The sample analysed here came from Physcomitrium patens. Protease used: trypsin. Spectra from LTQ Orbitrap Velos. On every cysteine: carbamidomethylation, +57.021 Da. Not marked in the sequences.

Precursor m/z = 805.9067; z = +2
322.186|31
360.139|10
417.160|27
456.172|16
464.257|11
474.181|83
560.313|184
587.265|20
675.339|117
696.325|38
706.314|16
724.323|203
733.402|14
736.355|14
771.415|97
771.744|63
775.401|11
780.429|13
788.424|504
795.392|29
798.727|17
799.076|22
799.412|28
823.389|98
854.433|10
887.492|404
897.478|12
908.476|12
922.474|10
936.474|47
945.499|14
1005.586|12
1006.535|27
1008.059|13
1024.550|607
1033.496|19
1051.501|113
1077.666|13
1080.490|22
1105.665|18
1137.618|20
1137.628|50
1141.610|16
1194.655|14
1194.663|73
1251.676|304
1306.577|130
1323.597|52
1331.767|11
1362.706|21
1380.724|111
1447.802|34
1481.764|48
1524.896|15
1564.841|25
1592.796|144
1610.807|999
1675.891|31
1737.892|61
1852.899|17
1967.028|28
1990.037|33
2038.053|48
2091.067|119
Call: (ac)-STEGGLHVLDGSQIR, near certain
Modifications: acetylation on the N-terminus
Formula: C67H111N21O25
Calculated monoisotopic mass: 1609.8060 Da
Precursor mass error: -4.4 ppm
Intensity explained: 79%
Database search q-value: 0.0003
Source protein: EF-hand domain-containing protein (LOC112273614, A9U4U2)
Position in protein: 2-16
Neutral mass: 1609.799 Da
Explained peaks: 360.14 [b3], 417.16 [b4], 456.17 [b5-H2O], 474.18 [b5], 560.31 [y5], 587.27 [b6], 675.34 [y6], 696.33 [a7], 706.31 [b7-H2O], 724.32 [b7], 788.42 [y7], 795.39 [a8], 823.39 [b8], 887.49 [y8], 908.48 [a9], 936.47 [b9], 1006.54 [y9-H2O], 1024.55 [y9], 1033.50 [b10-H2O], 1051.50 [b10], 1137.63 [y10], 1194.66 [y11], 1251.68 [y12], 1306.58 [b13-NH3], 1362.71 [y13-H2O], 1380.72 [y13], 1481.76 [y14], 1610.81 [parent]